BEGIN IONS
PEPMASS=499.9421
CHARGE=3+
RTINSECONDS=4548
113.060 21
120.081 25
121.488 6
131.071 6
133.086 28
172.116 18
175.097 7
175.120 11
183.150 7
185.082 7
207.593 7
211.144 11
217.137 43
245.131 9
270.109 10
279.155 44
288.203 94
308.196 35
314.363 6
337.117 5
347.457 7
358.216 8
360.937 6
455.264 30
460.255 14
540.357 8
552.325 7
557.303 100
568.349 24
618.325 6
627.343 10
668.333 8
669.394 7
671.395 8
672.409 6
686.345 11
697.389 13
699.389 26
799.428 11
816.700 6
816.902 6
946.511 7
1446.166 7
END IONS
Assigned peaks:
175.120,y1
288.203,y2
460.255,y4
557.303,y5
279.155,y5^2
686.345,y6
799.428,y7
946.511,y8
627.343,y11^2
245.131,b2
552.325,b5
699.389,b6
668.333,y6-H2O
217.137,a2
671.395,a6
183.150,int(LP-CO)
211.144,int(LP)
270.109,int(PGD)
308.196,int(LPP)
455.264,int(PPLF)
568.349,int(PPLFL)
697.389,int(PPLFLE)
120.081,imm(F)
Best match: MLPPLFLEPGDLR (confidence 99%)
Error: -1.1 ppm | From protein: Cytochrome c oxidase subunit 2 (MT-CO2, P00403) | Location: 122-134 | Neutral mass: 1496.804 Da | Specificity: one end was not made by the enzyme

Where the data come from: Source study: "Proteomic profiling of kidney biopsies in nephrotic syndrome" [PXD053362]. The material is from Homo sapiens. Conditions of this sample: material: laser-microdissected kidney biopsy tissue (FFPE); clinical group: idiopathic nephrotic syndrome. Proteolysis: trypsin. The peptide ions were fragmented by HCD; the mass spectrometer was Orbitrap Exploris 480.